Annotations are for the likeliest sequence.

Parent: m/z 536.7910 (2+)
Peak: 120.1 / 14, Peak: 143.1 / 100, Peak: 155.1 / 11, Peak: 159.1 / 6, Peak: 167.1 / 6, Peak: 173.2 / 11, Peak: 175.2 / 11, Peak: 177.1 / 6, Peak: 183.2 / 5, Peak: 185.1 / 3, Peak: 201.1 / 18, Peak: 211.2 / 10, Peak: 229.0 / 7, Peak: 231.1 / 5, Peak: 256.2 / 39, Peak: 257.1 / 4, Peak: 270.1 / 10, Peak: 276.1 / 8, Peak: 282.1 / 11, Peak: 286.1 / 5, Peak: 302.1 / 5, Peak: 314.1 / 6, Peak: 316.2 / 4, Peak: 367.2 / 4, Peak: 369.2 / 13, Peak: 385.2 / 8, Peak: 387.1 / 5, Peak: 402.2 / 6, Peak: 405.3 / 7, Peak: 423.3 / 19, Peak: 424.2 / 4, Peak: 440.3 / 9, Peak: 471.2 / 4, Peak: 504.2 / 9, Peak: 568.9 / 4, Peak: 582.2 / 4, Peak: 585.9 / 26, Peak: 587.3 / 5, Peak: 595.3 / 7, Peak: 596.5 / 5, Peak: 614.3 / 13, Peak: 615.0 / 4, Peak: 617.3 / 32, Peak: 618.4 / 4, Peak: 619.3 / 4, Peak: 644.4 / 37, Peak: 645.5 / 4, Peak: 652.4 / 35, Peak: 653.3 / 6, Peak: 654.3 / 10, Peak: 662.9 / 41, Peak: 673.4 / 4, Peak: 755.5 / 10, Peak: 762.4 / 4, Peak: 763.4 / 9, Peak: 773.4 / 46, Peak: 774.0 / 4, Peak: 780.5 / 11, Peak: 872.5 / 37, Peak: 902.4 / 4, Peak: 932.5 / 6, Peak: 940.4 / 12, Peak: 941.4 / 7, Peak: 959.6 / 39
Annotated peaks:
773.4,y(7)
959.6,y(9)
872.5,y(8)
644.4,y(6)
423.3,y(4)-NH3
201.1,b(2)
120.1,imm. F
369.2,y(3)
155.1,y(1)
173.2,a(2)
282.1,b(3)-H2O
270.1,y(2)
440.3,y(4)
587.3,y(5)
183.2,b(2)-H2O
645.5,y(6)+i
424.2,y(4)-NH3+i
Best match: LSVEGFAVDK(+8.01)
Reliability: confident
Modified residues: a heavy SILAC label on K10
Monoisotopic mass: 1071.5692 Da
Precursor error: -1.6 ppm
Intensity explained: 36%
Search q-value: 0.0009
Source protein: Puromycin-sensitive aminopeptidase (NPEPPS, P55786)
Position in protein: 854-863
Protein's organism: Homo sapiens
Neutral mass: 1071.567 Da

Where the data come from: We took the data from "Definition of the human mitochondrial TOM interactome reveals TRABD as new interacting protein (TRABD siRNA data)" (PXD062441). Sample origin: Homo sapiens. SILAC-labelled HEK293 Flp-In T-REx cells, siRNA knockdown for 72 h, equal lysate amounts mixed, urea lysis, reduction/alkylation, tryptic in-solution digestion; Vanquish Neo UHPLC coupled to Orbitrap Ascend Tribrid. The sample: strain: HEK293 Flp-In T-REx; material: whole cell lysate; medium: SILAC DMEM high glucose with 10% dialyzed FBS; time: 72 h after siRNA transfection; silac mix: TRABD siRNA versus non-targeting siRNA. enzyme=trypsin. Mass spectrometer: Orbitrap Ascend. Fragmentation method: HCD. Expect fragment mass errors of up to 0.5 m/z.